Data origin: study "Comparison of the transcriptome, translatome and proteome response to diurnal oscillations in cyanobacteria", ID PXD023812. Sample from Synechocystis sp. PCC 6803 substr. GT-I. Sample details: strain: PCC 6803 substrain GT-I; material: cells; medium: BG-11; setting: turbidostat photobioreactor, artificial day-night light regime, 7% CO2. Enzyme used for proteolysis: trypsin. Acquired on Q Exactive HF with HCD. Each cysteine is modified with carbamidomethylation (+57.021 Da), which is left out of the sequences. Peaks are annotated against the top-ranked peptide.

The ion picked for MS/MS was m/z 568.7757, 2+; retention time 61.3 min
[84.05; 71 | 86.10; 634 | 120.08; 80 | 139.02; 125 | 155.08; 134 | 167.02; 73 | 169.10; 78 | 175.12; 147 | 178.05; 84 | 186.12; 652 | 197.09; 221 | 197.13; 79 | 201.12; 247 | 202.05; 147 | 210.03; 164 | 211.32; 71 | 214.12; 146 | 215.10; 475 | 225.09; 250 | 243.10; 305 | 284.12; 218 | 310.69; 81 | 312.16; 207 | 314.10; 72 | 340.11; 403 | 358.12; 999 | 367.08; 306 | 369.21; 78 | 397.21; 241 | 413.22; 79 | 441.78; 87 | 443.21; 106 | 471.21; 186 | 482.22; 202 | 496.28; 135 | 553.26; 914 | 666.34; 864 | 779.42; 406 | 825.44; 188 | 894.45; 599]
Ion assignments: y1+ 175.12 | y3+ 482.22 | y4+ 553.26 | y5+ 666.34 | y6+ 779.42 | y7+ 894.45 | b2+ 243.10 | b3+ 358.12 | b4+ 471.21 | b2-H2O+ 225.09 | b3-H2O+ 340.11 | a2+ 215.10 | a4+ 443.21 | immonium L/I 86.10 | immonium F 120.08
Top candidate: (+26)-DTDLLACFR (85%); else something else (15%)
Calculated mass: 1135.5332 Da
Error: +3.2 ppm
Cleavages seen: 6 of 8
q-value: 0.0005
Protein match: Ribulose bisphosphate carboxylase large chain (cbbL, P54205)
Species: Synechocystis sp.
Order not fixed by the main ion series: D1-T2, C7-F8